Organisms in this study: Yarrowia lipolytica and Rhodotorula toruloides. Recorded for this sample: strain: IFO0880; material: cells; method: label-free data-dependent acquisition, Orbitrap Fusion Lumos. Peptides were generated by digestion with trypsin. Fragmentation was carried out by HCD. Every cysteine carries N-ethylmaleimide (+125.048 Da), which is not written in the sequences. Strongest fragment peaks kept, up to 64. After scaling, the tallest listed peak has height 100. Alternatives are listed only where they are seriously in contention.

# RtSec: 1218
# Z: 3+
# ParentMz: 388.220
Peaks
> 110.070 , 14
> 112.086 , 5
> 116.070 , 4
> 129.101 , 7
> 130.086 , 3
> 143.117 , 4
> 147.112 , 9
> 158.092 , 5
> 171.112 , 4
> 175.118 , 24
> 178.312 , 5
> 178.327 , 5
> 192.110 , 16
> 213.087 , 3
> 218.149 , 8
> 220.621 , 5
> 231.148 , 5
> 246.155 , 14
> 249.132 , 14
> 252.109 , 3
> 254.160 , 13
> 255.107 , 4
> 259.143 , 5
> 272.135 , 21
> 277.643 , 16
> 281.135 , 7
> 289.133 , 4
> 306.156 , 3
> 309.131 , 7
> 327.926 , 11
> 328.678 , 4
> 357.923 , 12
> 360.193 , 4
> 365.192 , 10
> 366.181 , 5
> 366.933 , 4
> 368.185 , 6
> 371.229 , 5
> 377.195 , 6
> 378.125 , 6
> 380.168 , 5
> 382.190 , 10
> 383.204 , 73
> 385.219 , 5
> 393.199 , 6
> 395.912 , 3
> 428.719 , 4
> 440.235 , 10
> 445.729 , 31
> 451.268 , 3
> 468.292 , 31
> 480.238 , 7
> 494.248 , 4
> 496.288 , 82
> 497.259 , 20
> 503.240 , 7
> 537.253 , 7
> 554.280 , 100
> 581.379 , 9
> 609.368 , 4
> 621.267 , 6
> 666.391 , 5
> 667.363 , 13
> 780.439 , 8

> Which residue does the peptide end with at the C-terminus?
It is arginine (R).

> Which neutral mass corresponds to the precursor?
Take the m/z, subtract 1.00728, multiply what remains by 3, and you get 1161.638 Da.

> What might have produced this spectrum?
RPELLGGGHAR [99%]

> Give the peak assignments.
ion	m/z
imm(H)	110.07
imm(R-NH3)	112.09
int LG-CO	143.12
y1-NH3	158.09
int LG	171.11
y1	175.12
y3^2	192.11
y4^2	220.62
y2	246.16
y5^2	249.13
int GGH	252.11
b2	254.16
y6^2	277.64
int GGGH	309.13
b3-H2O	365.19
b3-NH3	366.18
b3	383.20
y4	440.24
a4	468.29
y5-NH3	480.24
b4	496.29
y5	497.26
y6-NH3	537.25
y6	554.28
a5	581.38
b5	609.37
b6	666.39
y7	667.36
b8	780.44

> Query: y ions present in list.
y1, y2, y3, y4, y5, y6 and y7.

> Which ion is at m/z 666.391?
For m/z 666.391, the assignment is b6: the first 6 residues (RPELLG), charge 1+.

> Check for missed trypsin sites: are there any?
No site was missed.